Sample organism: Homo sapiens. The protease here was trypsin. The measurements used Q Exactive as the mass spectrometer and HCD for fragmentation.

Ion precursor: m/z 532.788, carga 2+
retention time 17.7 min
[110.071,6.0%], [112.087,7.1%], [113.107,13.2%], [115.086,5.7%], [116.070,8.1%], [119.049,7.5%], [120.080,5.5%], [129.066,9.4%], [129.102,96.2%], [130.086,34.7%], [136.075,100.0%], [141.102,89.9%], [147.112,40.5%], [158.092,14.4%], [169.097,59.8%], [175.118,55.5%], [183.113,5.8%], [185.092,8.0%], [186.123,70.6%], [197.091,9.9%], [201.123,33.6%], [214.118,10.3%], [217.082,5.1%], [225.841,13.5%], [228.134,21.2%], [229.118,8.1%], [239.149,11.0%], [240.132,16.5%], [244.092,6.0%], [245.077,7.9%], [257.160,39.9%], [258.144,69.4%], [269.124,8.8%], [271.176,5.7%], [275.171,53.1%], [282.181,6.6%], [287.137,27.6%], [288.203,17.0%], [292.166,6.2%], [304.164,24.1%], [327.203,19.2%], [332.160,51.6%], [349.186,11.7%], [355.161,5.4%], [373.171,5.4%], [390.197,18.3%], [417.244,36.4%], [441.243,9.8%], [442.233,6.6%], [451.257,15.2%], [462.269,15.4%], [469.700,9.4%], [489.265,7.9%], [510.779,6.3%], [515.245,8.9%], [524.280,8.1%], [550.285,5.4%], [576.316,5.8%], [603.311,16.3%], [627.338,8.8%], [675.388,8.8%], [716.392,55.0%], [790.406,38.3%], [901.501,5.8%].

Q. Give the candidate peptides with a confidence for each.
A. YK[Carbamidomethyl]LNVDQK, 85%

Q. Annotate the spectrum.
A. [(136.075, "imm(Y)"), (129.102, "y1-H2O"), (258.144, "y2-NH3"), (716.392, "y6"), (275.171, "y2"), (332.160, "b2-NH3"), (147.112, "y1"), (257.160, "y2-H2O"), (790.406, "b6"), (130.086, "y1-NH3"), (327.203, "int LNV"), (390.197, "y3"), (603.311, "y5"), (462.269, "b3"), (451.257, "y7(2+)"), (349.186, "b2"), (524.280, "p-NH3(2+)"), (489.265, "y4"), (901.501, "y7"), (576.316, "b4"), (373.171, "y3-NH3")]